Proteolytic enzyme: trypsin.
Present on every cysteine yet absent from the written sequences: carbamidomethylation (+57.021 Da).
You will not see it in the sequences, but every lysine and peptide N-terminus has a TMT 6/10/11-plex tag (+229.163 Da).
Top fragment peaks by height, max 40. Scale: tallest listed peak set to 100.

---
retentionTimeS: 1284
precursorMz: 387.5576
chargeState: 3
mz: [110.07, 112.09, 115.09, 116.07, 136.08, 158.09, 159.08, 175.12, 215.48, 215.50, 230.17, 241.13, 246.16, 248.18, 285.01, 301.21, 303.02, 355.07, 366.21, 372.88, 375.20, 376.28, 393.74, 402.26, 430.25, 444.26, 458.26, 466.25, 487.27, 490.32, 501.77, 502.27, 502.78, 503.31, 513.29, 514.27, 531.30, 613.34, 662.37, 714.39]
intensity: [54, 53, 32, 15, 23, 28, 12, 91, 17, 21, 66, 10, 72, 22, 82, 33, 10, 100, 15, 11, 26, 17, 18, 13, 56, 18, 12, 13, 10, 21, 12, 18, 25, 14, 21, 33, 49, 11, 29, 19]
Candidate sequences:
1. AETVREAR: 0.99
Mods: only the fixed ones
Elemental formula: C45[13C]4H86N15[15N]O16
Intensity explained: 52%
Backbone bonds with an ion: 6 of 7
Observed mass: 1159.651 Da
Identified fragments: imm R-NH3 = 112.09, y1-NH3 = 158.09, y1 = 175.12, intact tag = 230.17, y2 = 246.16, b1 = 301.21, y6++ = 366.21, y3 = 375.20, b5++ = 393.74, a2 = 402.26, b2 = 430.25, b6++ = 458.26, a3 = 503.31, b3-H2O = 513.29, y4-NH3 = 514.27, b3 = 531.30, y5-NH3 = 613.34, y6-NH3 = 714.39